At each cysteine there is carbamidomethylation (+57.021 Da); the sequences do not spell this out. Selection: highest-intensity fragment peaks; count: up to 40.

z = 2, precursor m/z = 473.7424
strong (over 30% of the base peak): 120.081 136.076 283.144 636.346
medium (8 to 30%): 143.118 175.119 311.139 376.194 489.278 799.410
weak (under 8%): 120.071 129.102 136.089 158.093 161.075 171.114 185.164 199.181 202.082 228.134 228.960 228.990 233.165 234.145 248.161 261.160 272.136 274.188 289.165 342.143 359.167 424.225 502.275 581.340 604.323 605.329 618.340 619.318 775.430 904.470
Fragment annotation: 175.119 is y(1), 289.165 is y(2), 376.194 is y(3), 489.278 is y(4), 636.346 is y(5), 799.410 is y(6), 311.139 is b(2), 158.093 is y(1)-17, 272.136 is y(2)-17, 359.167 is y(3)-17, 618.340 is y(5)-18, 619.318 is y(5)-17, 283.144 is a(2), 202.082 is int(SN), 233.165 is int(FL-28), 261.160 is int(FL), 424.225 is int(YFL), 120.081 is imm. F, 136.076 is imm. Y
Top hit: FYFLSNR
Posterior probability: 99%
Close rivals: none in contention
Mods: none | Calculated mass: 945.4709 Da | Precursor mass error: -0.6 ppm | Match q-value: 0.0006 | Stretches of unproven order: none

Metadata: Sample details: organism: Metallosphaera javensis; material: whole cells; treatment: none (host monoculture). Proteolysis: trypsin. These are HCD spectra acquired on Orbitrap Exploris 480.